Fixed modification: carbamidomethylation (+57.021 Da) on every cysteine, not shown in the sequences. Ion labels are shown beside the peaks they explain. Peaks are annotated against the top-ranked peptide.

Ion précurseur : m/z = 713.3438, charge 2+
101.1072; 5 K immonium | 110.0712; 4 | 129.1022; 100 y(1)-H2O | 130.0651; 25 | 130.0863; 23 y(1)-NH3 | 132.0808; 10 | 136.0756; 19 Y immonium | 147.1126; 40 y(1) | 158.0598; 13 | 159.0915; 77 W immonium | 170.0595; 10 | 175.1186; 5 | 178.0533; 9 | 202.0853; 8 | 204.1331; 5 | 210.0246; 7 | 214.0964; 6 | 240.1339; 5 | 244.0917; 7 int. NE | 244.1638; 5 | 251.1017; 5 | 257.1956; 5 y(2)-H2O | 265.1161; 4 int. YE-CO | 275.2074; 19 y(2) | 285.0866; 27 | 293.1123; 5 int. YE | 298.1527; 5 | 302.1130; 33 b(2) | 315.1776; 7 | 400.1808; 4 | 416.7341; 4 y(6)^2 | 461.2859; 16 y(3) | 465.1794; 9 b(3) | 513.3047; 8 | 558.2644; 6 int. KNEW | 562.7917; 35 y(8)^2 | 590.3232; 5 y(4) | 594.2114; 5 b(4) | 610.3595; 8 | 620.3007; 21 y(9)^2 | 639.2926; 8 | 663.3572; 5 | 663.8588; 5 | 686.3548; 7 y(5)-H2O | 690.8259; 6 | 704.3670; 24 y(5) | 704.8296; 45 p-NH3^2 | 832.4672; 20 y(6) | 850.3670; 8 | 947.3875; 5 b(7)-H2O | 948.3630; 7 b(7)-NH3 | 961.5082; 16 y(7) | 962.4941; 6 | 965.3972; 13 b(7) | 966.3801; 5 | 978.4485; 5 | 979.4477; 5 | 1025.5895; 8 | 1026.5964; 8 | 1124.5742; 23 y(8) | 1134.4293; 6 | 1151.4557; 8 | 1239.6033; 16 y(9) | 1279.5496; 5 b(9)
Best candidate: WDYEKNEWKK (99%)
PTMs: none | Calculated monoisotopic mass: 1424.6725 Da | Precursor mass error: +0.4 ppm | Cleavages seen: 9 of 9 | Protein's organism: Homo sapiens

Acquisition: Species in the dataset: Homo sapiens and Mus musculus. The proteins had been digested by trypsin. Which instrument? Q Exactive.